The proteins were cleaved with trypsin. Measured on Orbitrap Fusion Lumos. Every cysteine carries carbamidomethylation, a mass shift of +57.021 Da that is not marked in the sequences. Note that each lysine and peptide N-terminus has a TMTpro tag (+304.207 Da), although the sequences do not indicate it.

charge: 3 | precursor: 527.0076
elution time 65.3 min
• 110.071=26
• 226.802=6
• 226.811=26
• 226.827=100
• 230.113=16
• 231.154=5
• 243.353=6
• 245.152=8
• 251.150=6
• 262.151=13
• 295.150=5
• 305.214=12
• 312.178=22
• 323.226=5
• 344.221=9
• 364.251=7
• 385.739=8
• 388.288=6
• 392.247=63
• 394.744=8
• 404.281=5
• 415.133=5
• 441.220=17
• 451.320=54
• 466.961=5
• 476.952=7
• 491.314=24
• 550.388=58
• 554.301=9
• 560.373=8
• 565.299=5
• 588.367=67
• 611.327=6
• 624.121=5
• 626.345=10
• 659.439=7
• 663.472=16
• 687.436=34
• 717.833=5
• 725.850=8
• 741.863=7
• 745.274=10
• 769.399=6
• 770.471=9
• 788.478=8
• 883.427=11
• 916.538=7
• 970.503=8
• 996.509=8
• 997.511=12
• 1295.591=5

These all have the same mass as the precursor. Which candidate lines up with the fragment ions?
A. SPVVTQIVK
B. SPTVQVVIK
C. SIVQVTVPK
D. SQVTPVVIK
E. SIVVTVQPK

Answer: A, SPVVTQIVK. Matches (b and y ions) = 8 for A, 4 for B, 2 for C, 4 for D and 2 for E.

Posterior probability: 99%
Fragment assignments:
230.113  internal TQ
305.214  tag ion
364.251  a1
392.247  b1
451.320  y1
550.388  y2
560.373  a3
588.367  b3
659.439  a4
663.472  y3
687.436  b4
770.471  b5-18
788.478  b5
916.538  b6